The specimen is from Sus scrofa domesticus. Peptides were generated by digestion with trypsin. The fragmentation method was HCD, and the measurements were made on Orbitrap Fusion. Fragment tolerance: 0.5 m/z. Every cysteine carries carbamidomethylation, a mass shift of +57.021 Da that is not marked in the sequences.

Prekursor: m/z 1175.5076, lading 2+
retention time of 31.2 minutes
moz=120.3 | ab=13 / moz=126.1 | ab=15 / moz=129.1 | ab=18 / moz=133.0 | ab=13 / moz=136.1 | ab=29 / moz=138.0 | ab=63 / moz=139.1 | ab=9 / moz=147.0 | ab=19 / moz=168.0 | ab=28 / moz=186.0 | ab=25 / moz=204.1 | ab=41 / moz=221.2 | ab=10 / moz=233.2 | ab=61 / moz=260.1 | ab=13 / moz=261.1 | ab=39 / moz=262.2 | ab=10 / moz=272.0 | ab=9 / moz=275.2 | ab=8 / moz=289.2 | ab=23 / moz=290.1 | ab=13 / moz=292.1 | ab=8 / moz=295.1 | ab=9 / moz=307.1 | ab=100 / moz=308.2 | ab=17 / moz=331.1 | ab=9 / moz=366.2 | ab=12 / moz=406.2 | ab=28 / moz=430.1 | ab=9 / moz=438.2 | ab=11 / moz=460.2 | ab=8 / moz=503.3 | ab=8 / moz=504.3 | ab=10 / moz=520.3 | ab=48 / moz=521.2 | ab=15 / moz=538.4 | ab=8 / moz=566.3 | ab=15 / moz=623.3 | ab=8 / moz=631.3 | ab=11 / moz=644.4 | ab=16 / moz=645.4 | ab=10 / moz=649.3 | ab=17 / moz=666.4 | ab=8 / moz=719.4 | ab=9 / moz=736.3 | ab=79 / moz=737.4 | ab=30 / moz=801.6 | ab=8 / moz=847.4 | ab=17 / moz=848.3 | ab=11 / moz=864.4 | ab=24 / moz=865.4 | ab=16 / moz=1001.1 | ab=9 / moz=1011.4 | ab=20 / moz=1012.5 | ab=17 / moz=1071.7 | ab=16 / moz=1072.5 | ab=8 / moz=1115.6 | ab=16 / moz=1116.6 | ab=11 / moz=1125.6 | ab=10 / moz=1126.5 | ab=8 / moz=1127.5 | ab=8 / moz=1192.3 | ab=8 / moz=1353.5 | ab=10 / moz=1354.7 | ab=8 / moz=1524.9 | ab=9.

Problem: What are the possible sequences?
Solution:
#1 FIYGGCQGNNNNFQSENVCK (99%)

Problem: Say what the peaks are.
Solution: 307.1 y2 | 736.3 y6 | 233.2 a2 | 520.3 y4 | 261.1 b2 | 737.4 y6 13C | 136.1 immonium Y | 406.2 y3 or b3-H2O | 864.4 y7 | 289.2 y2-H2O | 1011.4 y8 | 147.0 y1 | 129.1 y1-H2O | 649.3 y5 | 847.4 y7-NH3 | 1012.5 y8 13C | 521.2 y4 13C | 848.3 y7-NH3 13C | 631.3 y5-H2O | 1125.6 y9 | 1353.5 y11 | 503.3 y4-NH3 | 1126.5 y9 13C